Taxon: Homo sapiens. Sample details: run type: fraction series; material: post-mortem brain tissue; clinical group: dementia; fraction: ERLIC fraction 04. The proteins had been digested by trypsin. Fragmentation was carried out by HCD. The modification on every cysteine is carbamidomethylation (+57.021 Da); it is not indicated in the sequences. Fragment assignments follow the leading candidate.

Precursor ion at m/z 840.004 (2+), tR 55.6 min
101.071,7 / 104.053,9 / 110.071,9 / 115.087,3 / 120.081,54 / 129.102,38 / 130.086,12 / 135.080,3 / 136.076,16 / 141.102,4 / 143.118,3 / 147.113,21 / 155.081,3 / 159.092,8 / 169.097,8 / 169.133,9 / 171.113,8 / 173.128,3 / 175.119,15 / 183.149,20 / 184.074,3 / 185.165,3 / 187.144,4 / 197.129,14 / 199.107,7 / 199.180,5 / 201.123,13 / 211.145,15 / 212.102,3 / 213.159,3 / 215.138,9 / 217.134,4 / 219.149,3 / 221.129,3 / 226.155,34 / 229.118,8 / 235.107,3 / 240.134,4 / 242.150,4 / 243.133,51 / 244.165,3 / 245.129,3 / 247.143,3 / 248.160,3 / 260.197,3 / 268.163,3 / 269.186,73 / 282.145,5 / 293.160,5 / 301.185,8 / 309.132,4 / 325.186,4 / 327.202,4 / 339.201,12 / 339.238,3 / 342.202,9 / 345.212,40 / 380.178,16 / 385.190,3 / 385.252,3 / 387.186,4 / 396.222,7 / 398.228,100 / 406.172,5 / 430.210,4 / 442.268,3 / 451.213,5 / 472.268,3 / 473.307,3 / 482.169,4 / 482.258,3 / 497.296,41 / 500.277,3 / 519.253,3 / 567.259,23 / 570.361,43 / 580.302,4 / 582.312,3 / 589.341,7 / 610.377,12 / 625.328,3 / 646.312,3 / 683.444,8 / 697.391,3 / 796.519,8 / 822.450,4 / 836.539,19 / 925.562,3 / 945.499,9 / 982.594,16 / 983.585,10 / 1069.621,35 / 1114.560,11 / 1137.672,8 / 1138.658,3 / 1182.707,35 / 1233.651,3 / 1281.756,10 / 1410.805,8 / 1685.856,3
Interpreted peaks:
* 147.113 = y1
* 248.160 = y2
* 345.212 = y3
* 473.307 = y4
* 570.361 = y5
* 683.444 = y6
* 796.519 = y7
* 925.562 = y8
* 982.594 = y9
* 1069.621 = y10
* 1182.707 = y11
* 1410.805 = y13
* 269.186 = b2
* 398.228 = b3
* 497.296 = b4
* 610.377 = b5
* 129.102 = y1-H2O
* 130.086 = y1-NH3
* 327.202 = y3-H2O
* 697.391 = y13-NH3^2
* 171.113 = int PT-CO
* 173.128 = int LS-CO
* 183.149 = int LP-CO
* 185.165 = int VL-CO
* 199.107 = int PT
* 201.123 = int LS
* 211.145 = int LP
* 213.159 = int VL
* 215.138 = int LE-CO
* 226.155 = int PK
* 229.118 = int EV
* 243.133 = int LE
* 339.238 = int LPK
* 342.202 = int LEV
* 387.186 = int LSGE
Interpretation: (+42.01)-LLEVLSGEILPKPTK
Posterior probability: 0.99
Calculated mass: 1677.9917 Da
Protein: Spectrin beta chain, non-erythrocytic 2 (SPTBN2, O15020)
Species: Homo sapiens
Measured neutral mass: 1677.993 Da
Order taken from the database: L1-L2